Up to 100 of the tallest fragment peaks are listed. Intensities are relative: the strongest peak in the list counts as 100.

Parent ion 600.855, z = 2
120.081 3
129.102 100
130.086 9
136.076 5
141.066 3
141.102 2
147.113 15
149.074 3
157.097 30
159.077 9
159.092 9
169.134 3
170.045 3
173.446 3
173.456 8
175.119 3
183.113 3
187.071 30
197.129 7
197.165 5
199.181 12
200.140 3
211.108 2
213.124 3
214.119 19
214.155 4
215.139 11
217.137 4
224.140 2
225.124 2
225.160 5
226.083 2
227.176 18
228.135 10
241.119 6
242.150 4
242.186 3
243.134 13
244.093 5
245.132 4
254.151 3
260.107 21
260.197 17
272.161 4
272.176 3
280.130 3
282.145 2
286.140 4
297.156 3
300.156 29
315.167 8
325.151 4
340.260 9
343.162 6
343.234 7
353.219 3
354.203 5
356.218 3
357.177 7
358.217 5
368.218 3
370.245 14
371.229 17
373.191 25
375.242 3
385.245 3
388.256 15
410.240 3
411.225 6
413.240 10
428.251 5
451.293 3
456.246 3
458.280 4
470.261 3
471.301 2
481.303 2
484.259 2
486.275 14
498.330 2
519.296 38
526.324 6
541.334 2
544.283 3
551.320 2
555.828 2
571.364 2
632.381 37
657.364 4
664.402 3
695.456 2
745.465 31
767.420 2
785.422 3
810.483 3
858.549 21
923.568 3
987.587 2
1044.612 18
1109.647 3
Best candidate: GVGELLLMQIK
Estimated confidence: confident, 99%
Mods: none | Monoisotopic mass: 1199.6948 Da | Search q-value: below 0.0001 | Source protein: DNA-directed RNA polymerase subunit beta (rpoB, Q8RHI6) | Position in protein: 413-423 | Measured neutral mass: 1199.695 Da | Order not shown by the fragments: G1-V2
Assignments: 129.102 (a2), 519.296 (y4), 632.381 (y5), 745.465 (y6), 157.097 (b2), 187.071 (GE internal), 300.156 (GEL internal), 373.191 (LMQ internal), 858.549 (y7), 260.107 (MQ internal), 214.119 (b3), 227.176 (LL internal), 1044.612 (y9), 371.229 (y3-NH3), 260.197 (y2), 147.113 (y1), 388.256 (y3), 370.245 (y3-H2O), 486.275 (LLMQ internal), 243.134 (EL internal), 199.181 (LL-CO internal), 215.139 (EL-CO internal), 413.240 (GELL internal), 130.086 (y1-NH3), 340.260 (LLL internal), 159.077 (GE-CO internal), 315.167 (a4), 343.162 (b4), 358.217 (LLM internal), 428.251 (a5), 325.151 (b4-H2O), 245.132 (LM internal), 286.140 (VGE internal), 217.137 (LM-CO internal), 242.150 (QI internal), 214.155 (QI-CO internal), 664.402 (b7-H2O), 356.218 (ELL internal), 456.246 (b5), 242.186 (y2-H2O), 987.587 (y8), 471.301 (LLLM internal), 225.124 (EL-H2O internal), 282.145 (GEL-H2O internal), 551.320 (b6-H2O)

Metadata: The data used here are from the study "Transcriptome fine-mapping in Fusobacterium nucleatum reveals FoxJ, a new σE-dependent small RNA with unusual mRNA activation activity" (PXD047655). The sample material stems from Fusobacterium nucleatum subsp. nucleatum ATCC 23726. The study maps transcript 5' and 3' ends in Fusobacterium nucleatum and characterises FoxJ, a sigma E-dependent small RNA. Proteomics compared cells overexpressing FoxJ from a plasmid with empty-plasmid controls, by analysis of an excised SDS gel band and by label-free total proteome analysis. Recorded for this sample: strain: ATCC 23726; material: cells; genome: NZ_CP028109.1. Proteins were cut into peptides with trypsin. MS/MS on Orbitrap Fusion, fragmentation by HCD.